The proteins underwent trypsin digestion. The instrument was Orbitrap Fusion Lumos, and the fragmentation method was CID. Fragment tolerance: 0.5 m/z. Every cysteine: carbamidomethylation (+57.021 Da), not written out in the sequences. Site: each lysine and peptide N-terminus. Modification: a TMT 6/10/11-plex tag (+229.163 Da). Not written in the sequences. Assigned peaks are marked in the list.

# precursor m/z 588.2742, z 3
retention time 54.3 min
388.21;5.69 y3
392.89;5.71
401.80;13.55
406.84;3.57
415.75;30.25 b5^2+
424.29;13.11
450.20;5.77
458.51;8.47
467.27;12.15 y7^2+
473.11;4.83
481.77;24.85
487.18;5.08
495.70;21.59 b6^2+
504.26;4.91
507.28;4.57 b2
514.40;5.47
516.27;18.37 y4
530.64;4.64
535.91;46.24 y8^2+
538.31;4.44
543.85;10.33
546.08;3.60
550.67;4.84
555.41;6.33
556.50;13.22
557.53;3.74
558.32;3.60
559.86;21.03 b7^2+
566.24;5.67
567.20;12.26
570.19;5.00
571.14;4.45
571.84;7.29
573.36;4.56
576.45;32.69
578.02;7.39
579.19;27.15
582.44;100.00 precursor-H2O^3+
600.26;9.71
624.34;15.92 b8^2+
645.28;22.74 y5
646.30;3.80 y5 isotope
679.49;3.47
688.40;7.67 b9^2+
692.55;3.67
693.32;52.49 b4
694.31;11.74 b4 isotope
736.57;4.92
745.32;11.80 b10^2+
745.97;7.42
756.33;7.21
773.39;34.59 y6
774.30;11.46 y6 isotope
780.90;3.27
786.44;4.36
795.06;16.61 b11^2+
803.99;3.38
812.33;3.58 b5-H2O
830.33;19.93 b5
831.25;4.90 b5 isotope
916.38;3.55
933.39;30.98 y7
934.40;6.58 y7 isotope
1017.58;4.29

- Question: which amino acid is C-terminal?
  R (arginine).

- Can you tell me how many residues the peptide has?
  It has 12 residues.

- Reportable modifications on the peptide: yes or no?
  No modifications to list.

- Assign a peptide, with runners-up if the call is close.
  NYADHCQEQNVR
Probability: 99%
Other possibilities: nothing close

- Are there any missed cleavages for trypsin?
  It has none.

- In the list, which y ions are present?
  y3, y4, y5, y6, y7 and y8.